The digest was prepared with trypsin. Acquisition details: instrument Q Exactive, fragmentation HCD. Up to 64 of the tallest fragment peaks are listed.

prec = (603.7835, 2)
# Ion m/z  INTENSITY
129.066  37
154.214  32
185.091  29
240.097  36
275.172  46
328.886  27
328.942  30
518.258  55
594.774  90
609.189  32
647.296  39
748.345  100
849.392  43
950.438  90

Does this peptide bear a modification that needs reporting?
Negative.

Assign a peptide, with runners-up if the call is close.
QQTTTEGGEAGK
Posterior probability: 99%

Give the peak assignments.
129.066  int AG
240.097  b2-NH3
275.172  y3
518.258  y6
594.774  prec-H2O++
647.296  y7
748.345  y8
849.392  y9
950.438  y10

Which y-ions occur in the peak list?
y3, y6, y7, y8, y9 and y10.

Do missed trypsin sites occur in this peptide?
There are none.

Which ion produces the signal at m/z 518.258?
m/z 518.258 is due to y6, that is, the last 6 residues (GGEAGK), charge 1+.

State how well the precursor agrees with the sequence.
The theoretical m/z is 603.7835, which gives an error of 0.0 ppm.